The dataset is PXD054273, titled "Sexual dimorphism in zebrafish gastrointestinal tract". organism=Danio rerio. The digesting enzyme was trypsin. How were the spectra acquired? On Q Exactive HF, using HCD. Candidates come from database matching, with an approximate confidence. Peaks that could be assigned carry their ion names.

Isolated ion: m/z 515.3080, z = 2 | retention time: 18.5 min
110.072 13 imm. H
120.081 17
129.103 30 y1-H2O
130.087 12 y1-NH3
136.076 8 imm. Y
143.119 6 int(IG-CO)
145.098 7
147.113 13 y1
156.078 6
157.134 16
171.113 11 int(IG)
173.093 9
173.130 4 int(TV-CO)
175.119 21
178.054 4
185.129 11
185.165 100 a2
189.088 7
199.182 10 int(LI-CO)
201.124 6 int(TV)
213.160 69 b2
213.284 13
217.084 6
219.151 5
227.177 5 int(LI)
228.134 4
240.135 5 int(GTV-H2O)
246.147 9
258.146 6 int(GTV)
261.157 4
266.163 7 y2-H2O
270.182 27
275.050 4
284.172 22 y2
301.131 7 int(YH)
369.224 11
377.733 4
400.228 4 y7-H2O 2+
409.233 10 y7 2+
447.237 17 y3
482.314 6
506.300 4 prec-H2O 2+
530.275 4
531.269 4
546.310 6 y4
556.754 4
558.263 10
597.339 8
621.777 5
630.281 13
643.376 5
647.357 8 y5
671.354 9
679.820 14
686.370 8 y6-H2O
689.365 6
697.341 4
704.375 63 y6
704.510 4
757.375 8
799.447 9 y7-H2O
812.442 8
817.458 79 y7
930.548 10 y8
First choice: VLIGTVYHK [99%]
Modifications: none | Elemental formula: C49H80N12O12 | Intensity explained: 65% | Backbone bonds with an ion: 8 of 8 | Organism: Danio rerio | Precursor neutral mass: 1028.601 Da | Order taken from the database: none